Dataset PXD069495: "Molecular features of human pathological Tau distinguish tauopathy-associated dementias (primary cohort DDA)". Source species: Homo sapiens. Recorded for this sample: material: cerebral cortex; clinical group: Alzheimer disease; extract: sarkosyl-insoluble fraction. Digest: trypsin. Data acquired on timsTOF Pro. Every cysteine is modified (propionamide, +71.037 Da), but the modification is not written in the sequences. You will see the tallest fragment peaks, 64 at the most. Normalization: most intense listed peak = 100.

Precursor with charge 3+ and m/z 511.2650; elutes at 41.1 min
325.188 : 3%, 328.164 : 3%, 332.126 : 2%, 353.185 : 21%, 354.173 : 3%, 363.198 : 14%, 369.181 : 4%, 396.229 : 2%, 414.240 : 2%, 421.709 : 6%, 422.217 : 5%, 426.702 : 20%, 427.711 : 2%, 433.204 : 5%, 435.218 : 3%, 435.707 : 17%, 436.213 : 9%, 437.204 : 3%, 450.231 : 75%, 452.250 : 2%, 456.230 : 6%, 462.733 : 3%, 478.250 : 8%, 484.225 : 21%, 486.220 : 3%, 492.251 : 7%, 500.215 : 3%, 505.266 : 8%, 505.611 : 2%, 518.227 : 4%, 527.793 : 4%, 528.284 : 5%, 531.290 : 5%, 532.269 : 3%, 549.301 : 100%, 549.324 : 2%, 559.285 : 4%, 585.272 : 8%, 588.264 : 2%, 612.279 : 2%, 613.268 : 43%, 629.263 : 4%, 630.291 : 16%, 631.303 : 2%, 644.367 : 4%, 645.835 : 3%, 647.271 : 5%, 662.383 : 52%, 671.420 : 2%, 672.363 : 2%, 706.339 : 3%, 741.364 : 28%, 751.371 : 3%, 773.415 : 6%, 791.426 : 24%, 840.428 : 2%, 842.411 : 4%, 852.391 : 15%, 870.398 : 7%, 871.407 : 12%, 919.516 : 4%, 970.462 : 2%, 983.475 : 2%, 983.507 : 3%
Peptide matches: {"QLEME(-18.01)KEIVSSTR": "weak", "QLE(-18.01)MEKEIVSSTR": "very weak"}
The doubt is over which residue is modified.
Protein match: Early endosome antigen 1 (EEA1, Q15075)
Species: Homo sapiens
Fragment assignments (first sequence):
  353.185 b3-H2O
  354.173 b3-NH3
  363.198 y3
  426.702 b7-H2O++
  433.204 y4-NH3
  435.707 b7++
  450.231 y4
  484.225 b4-H2O
  492.251 b8++
  500.215 int. EME(-18.01)K
  505.266 p-H2O+++
  531.290 y5-H2O
  532.269 y5-NH3
  549.301 y5
  585.272 a5
  613.268 b5
  644.367 y6-H2O
  662.383 y6
  741.364 b6
  773.415 y7-H2O
  791.426 y7
  842.411 a7
  852.391 b7-H2O
  870.398 b7
  919.516 y8
  983.475 b8